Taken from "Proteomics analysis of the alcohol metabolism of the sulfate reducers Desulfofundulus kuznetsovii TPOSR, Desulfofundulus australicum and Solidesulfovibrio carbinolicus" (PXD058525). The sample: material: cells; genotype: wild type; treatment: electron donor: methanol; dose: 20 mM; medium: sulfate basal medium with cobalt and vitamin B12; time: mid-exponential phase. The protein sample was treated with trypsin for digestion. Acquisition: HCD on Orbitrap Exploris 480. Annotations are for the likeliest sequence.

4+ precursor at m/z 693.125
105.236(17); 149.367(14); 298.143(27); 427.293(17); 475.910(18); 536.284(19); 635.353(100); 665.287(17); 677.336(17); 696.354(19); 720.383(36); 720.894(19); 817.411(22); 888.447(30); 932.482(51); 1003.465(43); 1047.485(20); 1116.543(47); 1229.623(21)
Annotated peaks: 817.411 (y7), 888.447 (y8), 1003.465 (y9), 1116.543 (y10), 1229.623 (y11), 720.383 (y13^2), 536.284 (b5), 635.353 (b6), 932.482 (b9)
Best match: HLLDGVPAELGLDPLLLDATDAAFHR
ID confidence: 90%
Mods: none | Calculated monoisotopic mass: 2768.4497 Da | Intensity explained: 67% | Backbone bonds with an ion: 9 of 25 | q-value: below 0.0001 | Protein: Sugar phosphate isomerase/epimerase (C3Y92_19910, A0A4P6HT77) | Precursor neutral mass: 2768.471 Da